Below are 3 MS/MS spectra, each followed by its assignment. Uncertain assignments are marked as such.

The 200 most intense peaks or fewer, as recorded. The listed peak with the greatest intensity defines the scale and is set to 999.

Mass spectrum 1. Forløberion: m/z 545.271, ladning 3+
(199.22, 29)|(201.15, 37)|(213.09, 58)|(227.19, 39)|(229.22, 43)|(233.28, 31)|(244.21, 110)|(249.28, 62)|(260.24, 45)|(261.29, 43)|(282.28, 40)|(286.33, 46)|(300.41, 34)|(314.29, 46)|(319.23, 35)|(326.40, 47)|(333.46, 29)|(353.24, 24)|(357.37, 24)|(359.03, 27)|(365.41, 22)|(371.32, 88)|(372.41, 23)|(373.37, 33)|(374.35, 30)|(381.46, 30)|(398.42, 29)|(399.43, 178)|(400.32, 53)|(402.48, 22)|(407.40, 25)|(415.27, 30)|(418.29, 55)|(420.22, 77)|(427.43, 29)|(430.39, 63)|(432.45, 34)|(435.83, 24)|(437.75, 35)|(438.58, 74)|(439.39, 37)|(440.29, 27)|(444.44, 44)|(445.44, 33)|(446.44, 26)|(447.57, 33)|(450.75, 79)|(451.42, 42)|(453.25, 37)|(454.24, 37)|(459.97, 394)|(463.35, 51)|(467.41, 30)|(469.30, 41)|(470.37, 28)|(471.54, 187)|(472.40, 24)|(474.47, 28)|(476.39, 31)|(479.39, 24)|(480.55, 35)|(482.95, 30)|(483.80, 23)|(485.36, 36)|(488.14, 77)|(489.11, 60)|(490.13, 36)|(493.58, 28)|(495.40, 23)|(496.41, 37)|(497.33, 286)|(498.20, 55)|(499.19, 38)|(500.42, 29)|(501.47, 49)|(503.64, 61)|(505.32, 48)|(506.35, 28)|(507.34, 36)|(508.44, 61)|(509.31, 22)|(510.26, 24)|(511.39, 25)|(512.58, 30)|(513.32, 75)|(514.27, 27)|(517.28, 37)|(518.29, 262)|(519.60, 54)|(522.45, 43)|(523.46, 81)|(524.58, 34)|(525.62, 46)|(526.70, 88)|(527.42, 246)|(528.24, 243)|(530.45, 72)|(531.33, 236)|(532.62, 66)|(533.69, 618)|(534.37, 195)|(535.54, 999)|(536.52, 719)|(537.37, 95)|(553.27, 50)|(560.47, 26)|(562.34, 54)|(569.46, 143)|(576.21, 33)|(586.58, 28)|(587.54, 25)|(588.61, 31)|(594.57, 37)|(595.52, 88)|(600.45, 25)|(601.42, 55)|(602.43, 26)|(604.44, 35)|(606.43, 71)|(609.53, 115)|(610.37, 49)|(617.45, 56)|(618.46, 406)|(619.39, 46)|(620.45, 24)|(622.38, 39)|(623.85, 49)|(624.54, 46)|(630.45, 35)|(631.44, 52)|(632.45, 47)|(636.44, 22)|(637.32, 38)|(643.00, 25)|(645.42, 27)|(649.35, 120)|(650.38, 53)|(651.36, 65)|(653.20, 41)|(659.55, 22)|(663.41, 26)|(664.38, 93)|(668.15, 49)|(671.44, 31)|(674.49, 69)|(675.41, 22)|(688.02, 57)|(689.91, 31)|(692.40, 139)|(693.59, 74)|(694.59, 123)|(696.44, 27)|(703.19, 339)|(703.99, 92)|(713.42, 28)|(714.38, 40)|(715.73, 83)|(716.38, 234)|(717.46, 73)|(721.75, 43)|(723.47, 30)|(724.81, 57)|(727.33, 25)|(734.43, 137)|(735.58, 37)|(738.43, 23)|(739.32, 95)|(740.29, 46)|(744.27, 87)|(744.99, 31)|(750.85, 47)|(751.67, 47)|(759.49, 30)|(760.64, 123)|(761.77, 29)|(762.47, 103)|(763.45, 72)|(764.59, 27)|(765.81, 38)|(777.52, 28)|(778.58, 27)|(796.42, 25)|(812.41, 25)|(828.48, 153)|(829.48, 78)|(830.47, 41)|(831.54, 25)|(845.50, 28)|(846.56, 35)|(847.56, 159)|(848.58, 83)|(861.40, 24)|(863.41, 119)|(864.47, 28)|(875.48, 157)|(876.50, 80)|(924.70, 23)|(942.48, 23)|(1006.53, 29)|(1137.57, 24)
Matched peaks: nothing assigned
Assignment: no confident match
Neutral mass: 1632.791 Da

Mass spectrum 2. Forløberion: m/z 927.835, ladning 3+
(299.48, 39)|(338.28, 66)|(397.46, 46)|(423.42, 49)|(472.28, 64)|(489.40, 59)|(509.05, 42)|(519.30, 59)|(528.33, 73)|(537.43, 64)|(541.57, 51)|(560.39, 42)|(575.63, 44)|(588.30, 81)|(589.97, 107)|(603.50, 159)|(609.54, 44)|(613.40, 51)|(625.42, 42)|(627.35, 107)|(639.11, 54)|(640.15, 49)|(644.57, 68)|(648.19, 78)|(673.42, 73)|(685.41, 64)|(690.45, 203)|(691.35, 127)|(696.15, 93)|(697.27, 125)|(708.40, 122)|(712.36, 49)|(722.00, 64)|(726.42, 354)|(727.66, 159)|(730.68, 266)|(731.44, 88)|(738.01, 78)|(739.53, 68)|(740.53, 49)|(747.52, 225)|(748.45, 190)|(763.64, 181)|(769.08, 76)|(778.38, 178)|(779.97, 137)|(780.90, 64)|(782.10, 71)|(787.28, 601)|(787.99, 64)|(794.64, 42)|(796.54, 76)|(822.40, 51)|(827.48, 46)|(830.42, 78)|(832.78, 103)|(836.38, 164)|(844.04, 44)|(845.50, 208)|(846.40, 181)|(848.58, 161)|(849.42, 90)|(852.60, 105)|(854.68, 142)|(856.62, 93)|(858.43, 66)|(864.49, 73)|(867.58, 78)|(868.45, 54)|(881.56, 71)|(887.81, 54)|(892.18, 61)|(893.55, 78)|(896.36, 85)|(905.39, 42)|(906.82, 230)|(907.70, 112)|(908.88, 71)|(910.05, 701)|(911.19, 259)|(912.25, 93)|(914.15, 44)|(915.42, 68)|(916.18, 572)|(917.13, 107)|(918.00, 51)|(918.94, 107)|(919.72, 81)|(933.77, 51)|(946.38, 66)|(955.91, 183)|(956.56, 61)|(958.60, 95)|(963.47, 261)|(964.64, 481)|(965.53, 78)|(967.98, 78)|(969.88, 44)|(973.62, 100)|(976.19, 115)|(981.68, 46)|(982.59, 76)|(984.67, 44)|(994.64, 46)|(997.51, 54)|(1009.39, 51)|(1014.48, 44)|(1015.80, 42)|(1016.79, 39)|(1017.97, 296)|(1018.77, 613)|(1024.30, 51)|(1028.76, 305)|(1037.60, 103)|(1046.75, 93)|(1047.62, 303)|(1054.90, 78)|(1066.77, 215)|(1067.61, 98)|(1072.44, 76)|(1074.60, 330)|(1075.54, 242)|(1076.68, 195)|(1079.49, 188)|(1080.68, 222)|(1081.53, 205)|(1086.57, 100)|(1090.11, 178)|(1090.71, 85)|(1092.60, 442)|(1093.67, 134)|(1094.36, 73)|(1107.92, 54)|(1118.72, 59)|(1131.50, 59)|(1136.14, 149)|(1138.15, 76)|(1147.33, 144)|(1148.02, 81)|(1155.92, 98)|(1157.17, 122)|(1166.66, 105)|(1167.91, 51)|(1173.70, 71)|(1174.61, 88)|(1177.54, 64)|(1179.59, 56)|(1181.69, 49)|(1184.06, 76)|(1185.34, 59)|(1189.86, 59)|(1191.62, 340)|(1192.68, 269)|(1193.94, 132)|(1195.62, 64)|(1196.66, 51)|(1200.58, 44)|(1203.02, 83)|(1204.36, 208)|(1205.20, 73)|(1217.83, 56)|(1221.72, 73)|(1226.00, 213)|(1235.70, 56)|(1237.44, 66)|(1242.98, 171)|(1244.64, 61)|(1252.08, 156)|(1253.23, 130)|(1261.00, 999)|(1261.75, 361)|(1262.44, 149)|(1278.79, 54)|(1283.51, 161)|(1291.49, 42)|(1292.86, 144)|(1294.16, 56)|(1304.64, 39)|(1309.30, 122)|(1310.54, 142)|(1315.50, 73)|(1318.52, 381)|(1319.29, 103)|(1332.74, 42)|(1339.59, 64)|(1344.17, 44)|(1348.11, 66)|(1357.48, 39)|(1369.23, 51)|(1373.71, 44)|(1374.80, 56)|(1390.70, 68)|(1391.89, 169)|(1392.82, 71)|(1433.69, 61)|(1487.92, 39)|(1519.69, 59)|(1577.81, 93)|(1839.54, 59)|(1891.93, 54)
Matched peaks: nothing assigned
Assignment: unassigned
Neutral mass: 2780.483 Da

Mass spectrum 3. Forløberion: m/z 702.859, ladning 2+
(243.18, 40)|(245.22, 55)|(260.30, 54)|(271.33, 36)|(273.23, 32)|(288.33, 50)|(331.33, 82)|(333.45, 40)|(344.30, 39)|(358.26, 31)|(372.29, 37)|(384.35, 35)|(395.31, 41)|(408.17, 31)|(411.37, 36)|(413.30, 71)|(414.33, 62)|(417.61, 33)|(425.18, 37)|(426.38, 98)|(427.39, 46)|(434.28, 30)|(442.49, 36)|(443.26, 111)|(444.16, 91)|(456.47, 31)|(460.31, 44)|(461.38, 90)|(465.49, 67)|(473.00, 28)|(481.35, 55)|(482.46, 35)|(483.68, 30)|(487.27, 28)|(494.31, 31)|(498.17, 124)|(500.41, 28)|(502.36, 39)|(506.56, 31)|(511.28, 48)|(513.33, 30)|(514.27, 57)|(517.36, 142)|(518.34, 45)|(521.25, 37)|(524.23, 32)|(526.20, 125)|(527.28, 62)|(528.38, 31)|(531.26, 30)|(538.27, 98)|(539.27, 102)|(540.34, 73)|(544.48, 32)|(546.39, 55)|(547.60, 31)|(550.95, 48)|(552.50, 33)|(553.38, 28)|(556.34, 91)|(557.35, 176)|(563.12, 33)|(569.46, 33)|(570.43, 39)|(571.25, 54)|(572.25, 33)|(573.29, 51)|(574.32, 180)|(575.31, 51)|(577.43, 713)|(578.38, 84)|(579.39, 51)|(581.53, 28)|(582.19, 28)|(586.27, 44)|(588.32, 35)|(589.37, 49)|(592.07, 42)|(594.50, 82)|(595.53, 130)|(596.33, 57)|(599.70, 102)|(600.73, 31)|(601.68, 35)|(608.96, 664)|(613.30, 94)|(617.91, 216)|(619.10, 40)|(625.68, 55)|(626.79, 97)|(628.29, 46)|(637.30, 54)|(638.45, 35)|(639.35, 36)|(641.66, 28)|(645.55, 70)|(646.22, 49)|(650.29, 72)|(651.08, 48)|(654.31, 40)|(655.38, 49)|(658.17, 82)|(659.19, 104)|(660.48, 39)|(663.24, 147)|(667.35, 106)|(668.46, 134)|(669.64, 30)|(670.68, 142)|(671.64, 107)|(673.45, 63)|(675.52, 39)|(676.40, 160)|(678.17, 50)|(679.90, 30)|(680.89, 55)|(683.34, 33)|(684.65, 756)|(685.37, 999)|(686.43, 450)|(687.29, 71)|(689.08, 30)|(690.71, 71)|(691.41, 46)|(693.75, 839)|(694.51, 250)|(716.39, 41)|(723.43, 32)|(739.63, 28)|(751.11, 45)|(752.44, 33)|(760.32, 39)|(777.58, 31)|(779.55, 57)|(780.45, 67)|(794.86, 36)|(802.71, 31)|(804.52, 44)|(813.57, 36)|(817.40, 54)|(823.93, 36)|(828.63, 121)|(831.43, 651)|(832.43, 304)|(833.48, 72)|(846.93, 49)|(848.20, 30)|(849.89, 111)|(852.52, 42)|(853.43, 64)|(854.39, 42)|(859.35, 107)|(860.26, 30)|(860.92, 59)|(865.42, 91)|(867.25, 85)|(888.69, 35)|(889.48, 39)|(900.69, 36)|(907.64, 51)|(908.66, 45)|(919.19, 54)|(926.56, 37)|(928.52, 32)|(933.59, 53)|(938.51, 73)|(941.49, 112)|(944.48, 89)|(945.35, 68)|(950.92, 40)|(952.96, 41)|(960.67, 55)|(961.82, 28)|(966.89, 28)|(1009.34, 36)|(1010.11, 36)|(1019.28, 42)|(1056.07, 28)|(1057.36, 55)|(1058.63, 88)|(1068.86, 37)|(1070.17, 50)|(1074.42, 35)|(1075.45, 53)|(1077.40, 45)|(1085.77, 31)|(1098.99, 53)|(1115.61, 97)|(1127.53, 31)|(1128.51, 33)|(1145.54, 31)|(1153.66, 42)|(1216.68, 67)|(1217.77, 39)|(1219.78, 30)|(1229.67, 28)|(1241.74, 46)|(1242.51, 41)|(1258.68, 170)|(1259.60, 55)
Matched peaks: nothing assigned
Assignment: unidentified
Neutral mass: 1403.703 Da

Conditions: Species listed for the study: Bathymodiolus thermophilus and Bathymodiolus azoricus. Conditions of this sample: material: gill tissue. Cleaved with trypsin. Fragment masses are of low resolution, good to about 0.5 m/z.